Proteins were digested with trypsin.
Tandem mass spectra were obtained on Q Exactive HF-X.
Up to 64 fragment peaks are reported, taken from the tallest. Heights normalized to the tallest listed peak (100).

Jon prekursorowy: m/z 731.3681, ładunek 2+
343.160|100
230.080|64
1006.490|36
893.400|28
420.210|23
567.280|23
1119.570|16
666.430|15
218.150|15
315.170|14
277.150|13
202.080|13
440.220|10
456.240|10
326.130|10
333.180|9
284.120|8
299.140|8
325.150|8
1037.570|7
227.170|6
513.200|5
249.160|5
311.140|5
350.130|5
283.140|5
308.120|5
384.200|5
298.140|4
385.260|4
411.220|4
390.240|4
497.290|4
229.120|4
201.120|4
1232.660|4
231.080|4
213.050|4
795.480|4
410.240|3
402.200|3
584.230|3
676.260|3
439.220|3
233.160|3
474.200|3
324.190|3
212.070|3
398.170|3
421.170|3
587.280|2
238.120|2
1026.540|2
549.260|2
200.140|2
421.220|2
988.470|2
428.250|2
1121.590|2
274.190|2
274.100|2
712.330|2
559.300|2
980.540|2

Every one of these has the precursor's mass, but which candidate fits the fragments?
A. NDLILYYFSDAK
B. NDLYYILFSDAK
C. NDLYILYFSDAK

A; NDLILYYFSDAK. Matching the b and y ions to the spectrum gives 11 for A, 8 for B and 8 for C.

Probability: 99%
Peak identities: y2 = 218.150; y3 = 333.180; y4 = 420.210; y5 = 567.280; y7 = 893.400; y8 = 1006.490; y9 = 1119.570; y10 = 1232.660; b2 = 230.080; b3 = 343.160; b4 = 456.240; y2-H2O = 200.140; y2-NH3 = 201.120; y4-H2O = 402.200; y5-H2O = 549.260; y6-H2O = 712.330; y8-H2O = 988.470; b2-H2O = 212.070; b2-NH3 = 213.050; b3-H2O = 325.150; b3-NH3 = 326.130; b4-NH3 = 439.220; a2 = 202.080; a3 = 315.170; a4 = 428.250; int. DL = 229.120; int. YF = 311.140; int. ILY = 390.240; int. YFS = 398.170; int. FSDA = 421.170; int. LYY = 440.220; int. YYF = 474.200; int. YFSD = 513.200